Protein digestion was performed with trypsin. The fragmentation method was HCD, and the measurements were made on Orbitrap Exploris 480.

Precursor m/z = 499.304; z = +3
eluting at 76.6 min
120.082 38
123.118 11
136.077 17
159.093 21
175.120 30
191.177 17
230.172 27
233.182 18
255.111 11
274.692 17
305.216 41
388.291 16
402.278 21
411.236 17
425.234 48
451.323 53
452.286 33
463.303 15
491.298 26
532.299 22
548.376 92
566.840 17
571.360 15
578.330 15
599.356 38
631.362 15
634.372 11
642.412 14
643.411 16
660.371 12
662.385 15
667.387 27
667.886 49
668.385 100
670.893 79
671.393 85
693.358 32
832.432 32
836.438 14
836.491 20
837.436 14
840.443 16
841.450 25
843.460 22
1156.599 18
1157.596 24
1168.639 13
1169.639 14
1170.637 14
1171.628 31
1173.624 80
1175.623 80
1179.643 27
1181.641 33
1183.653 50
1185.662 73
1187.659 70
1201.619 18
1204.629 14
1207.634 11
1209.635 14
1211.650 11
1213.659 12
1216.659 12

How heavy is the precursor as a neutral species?
From (m/z − 1.00728) × 3 we get 1494.890 Da.

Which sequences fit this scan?
1. (+304.21)-WSDRVPK(+304.21) (confident, 99%)

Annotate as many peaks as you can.
imm W 159.093
y2^2+ 274.692
cleaved tag 305.216
y4^2+ 402.278
b4^2+ 425.234
y1 451.323
a1 463.303
b1 491.298
y2 548.376
b2 578.330
b3 693.358
b4-NH3 832.432

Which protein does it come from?
Seizure 6-like protein 2 (Sez6l2, Q4V9Z5), residues 757 to 763.

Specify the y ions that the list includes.
y1, y2 and y4.

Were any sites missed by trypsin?
Missed cleavages: 1; C-terminal to R4.

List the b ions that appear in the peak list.
b1, b2, b3 and b4.